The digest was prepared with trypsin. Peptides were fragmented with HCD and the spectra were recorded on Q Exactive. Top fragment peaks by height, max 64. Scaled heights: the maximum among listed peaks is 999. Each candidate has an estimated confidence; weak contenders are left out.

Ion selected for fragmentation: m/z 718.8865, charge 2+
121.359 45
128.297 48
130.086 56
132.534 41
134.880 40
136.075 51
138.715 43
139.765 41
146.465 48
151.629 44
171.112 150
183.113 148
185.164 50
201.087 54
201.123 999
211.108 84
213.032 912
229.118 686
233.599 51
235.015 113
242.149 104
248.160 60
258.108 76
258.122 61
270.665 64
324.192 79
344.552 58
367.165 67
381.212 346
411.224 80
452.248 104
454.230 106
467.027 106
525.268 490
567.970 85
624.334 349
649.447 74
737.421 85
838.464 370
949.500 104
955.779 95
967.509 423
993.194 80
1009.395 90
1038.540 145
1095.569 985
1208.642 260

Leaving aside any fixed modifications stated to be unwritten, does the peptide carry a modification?
The answer is no.

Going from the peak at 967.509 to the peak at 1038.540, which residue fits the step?
The two peaks differ by 71.031; this matches alanine (A), residue mass 71.037.

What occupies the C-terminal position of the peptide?
Lysine [K].

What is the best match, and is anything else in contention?
* EVIGAETLVNYTK | almost certain

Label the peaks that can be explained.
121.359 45 ?
128.297 48 ?
130.086 56 y1-17
132.534 41 ?
134.880 40 ?
136.075 51 immonium Y
138.715 43 ?
139.765 41 ?
146.465 48 ?
151.629 44 ?
171.112 150 int(IG)
183.113 148 ?
185.164 50 ?
201.087 54 int(AE)
201.123 999 a2
211.108 84 b2-18
213.032 912 ?
229.118 686 b2
233.599 51 ?
235.015 113 ?
242.149 104 int(IGA)
248.160 60 y2
258.108 76 int(GAE)
258.122 61 ?
270.665 64 ?
324.192 79 b3-18
344.552 58 ?
367.165 67 ?
381.212 346 b4-18
411.224 80 y3
452.248 104 b5-18
454.230 106 ?
467.027 106 ?
525.268 490 y4
567.970 85 ?
624.334 349 y5
649.447 74 ?
737.421 85 y6
838.464 370 y7
949.500 104 y8-18
955.779 95 ?
967.509 423 y8
993.194 80 ?
1009.395 90 ?
1038.540 145 y9
1095.569 985 y10
1208.642 260 y11